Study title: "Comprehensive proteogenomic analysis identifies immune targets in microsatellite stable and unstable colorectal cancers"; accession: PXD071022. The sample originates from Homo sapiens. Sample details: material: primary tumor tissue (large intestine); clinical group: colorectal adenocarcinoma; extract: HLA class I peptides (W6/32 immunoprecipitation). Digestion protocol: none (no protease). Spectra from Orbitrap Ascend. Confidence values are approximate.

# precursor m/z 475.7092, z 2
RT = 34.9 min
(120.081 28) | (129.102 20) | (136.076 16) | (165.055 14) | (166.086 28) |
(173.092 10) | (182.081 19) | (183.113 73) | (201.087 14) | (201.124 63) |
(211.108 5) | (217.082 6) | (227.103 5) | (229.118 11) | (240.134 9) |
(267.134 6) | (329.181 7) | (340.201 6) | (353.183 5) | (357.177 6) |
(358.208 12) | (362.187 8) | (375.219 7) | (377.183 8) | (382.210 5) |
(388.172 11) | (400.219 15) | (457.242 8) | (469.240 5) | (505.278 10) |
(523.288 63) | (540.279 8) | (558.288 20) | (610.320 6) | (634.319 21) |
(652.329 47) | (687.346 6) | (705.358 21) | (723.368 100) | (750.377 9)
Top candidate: VEQEGPEY (strong, 85%)
Monoisotopic mass: 949.4029 Da | Share of listed intensity explained: 17% | Neutral mass: 949.404 Da | Stretches of unproven order: V1-E2, E4-E7
Labelled peaks: 136.076 = imm(Y); 182.081 = y1; 201.124 = a2; 211.108 = b2-H2O; 229.118 = b2; 329.181 = a3; 357.177 = b3